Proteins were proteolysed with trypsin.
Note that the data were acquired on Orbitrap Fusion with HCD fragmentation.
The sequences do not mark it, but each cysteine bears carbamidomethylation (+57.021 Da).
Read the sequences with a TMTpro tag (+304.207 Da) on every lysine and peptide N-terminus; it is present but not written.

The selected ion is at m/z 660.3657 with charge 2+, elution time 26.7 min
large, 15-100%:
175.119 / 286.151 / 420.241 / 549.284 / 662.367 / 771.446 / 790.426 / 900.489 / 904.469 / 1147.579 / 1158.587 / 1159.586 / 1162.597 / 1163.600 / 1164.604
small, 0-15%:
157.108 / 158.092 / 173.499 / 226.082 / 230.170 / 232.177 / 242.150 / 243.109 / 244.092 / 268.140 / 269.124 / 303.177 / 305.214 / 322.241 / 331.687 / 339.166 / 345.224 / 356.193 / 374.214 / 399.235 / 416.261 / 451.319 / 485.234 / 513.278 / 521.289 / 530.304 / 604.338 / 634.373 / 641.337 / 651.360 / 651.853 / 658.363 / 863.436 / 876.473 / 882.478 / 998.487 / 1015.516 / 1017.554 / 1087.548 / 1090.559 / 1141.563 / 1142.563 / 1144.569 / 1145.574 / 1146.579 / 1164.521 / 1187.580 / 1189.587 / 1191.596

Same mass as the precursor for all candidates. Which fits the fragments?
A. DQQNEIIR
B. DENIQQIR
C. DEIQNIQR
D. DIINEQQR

Chosen: C (DEIQNIQR).

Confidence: very high, 99%
Annotation:
- 157.108: y1-H2O+
- 158.092: y1-NH3+
- 175.119: y1+
- 242.150: internal IQ
- 243.109: internal QN
- 286.151: y2-NH3+
- 303.177: y2+
- 305.214: intact tag
- 356.193: internal IQN
- 399.235: y3-NH3+
- 416.261: y3+
- 420.241: b1+
- 485.234: internal EIQN
- 513.278: y4-NH3+
- 521.289: a2+
- 530.304: y4+
- 549.284: b2+
- 634.373: a3+
- 641.337: y5-NH3+
- 651.360: p-H2O++
- 651.853: p-NH3++
- 658.363: y5+
- 662.367: b3+
- 771.446: y6+
- 790.426: b4+
- 876.473: a5+
- 882.478: y7-H2O+
- 900.489: y7+
- 904.469: b5+
- 1017.554: b6+